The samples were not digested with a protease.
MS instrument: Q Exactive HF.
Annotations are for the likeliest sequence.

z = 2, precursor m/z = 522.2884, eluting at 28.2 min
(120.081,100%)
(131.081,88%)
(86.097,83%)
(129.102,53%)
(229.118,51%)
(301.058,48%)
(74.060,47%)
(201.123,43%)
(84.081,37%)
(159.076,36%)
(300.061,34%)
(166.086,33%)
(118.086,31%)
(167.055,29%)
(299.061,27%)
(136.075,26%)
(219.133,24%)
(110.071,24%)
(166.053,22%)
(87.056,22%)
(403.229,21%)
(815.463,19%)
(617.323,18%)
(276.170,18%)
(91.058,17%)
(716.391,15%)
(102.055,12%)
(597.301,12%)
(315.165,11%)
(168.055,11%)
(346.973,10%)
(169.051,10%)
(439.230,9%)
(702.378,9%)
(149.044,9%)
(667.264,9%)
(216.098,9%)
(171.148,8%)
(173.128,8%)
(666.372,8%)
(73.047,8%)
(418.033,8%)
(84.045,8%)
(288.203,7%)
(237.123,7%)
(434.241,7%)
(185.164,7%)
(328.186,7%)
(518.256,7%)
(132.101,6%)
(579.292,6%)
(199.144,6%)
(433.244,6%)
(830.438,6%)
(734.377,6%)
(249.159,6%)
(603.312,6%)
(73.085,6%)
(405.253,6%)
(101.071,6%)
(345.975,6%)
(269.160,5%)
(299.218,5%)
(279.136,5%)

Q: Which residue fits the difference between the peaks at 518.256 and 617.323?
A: That is a gap of 99.067, so it matches valine (V) (residue mass 99.068).

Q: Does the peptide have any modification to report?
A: None to report.

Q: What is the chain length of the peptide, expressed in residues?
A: 9 amino acid residues.

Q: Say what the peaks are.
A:
- y1 +L, 132.101
- y2 +R, 288.203
- y3 +D, 403.229
- y4 +D, 518.256
- y5 +V, 617.323
- y6 +V, 716.391
- y7 +V, 815.463
- b2 +VE, 229.118
- b3 +V, 328.186
- a2, 201.123
- immonium E-H2O, 84.045
- immonium L/I, 86.097
- immonium E, 102.055

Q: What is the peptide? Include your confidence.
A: VEVVVDDRL (confident, 99%)

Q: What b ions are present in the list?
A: b2 and b3.

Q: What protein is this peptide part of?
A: Calpain-2 catalytic subunit (CAPN2, P17655), residues 150 to 158.